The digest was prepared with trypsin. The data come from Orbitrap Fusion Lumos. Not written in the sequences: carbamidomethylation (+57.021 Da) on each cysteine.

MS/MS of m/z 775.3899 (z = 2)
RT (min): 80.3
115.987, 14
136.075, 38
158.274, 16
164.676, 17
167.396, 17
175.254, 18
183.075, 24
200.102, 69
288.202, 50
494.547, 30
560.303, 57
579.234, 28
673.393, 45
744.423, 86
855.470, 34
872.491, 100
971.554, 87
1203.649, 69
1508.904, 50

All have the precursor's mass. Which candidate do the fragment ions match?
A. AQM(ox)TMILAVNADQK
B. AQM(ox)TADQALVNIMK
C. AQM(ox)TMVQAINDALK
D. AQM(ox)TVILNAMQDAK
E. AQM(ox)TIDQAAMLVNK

C

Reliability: 0.95
Assignments:
y5 560.303
y6 +I 673.393
y7 +A 744.423
y8 +Q 872.491
y9 +V 971.554
y11 +TM 1203.649
b2 +AQ 200.102
b5 +M(ox)TM 579.234
y8-NH3 855.470
b2-NH3 183.075